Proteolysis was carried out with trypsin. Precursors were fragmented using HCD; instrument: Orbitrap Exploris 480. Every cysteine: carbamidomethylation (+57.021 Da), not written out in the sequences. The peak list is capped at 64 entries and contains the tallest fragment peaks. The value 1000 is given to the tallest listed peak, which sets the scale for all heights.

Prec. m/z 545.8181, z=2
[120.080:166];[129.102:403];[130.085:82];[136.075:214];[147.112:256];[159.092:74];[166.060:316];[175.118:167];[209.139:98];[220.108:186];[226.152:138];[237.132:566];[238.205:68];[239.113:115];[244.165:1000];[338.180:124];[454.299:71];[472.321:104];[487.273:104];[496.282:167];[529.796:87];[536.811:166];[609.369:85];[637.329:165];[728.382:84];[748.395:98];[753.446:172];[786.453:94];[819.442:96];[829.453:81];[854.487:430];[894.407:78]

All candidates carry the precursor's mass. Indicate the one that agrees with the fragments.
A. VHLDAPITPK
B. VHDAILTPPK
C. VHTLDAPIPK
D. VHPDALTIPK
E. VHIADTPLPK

Answer: C

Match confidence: almost certain
Labelled peaks:
y1-H2O+: 129.102
y1-NH3+: 130.085
y1+: 147.112
a2+: 209.139
y2-H2O+: 226.152
b2+: 237.132
internal HT: 239.113
y2+: 244.165
b3+: 338.180
y4+: 454.299
y9-H2O++: 487.273
y9++: 496.282
parent-H2O++: 536.811
b6+: 637.329
y7+: 753.446
b8-H2O+: 829.453
y8+: 854.487